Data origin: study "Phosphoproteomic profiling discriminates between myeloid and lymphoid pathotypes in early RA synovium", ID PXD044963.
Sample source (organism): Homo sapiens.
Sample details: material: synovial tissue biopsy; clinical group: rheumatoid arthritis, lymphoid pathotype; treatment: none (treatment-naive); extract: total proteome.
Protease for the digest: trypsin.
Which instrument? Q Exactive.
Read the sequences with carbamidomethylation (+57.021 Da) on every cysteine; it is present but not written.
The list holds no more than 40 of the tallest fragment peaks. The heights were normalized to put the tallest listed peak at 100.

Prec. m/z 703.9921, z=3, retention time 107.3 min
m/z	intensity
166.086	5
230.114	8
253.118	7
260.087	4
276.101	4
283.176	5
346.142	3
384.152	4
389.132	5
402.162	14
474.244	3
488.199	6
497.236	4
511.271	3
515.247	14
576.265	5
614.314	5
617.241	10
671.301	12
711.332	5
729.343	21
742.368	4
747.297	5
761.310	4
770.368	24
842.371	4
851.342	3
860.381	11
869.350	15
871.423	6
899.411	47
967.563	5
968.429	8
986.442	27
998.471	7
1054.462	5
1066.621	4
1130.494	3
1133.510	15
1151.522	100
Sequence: SGDAAIVDMVPGKPMCVESF
Match probability: 0.99
PTMs: only the fixed ones | Formula: C90H144N22O30S3 | Theoretical neutral mass: 2108.9581 Da | Precursor error: -1.7 ppm | Matched intensity: 65% | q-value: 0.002 | Termini: one end was not made by the enzyme | Residues the ladder does not order: S1-D3, G12-K13, P14-E18
Annotation:
166.086	5	y(1)
230.114	8	?
253.118	7	y(2)
260.087	4	b(3)
276.101	4	?
283.176	5	int PGK
346.142	3	int VDM
384.152	4	b(5)-H2O
389.132	5	int PMC
402.162	14	b(5)
474.244	3	?
488.199	6	int PMCV
497.236	4	b(6)-H2O
511.271	3	int PGKPM
515.247	14	b(6)
576.265	5	y(10)++
614.314	5	b(7)
617.241	10	int PMCVE
671.301	12	int PGKPMC
711.332	5	b(8)-H2O
729.343	21	b(8)
742.368	4	?
747.297	5	?
761.310	4	?
770.368	24	?
842.371	4	b(9)-H2O
851.342	3	y(7)-H2O
860.381	11	b(9)
869.350	15	y(7)
871.423	6	?
899.411	47	?
967.563	5	?
968.429	8	?
986.442	27	?
998.471	7	?
1054.462	5	y(9)
1066.621	4	?
1130.494	3	?
1133.510	15	y(10)-H2O
1151.522	100	y(10)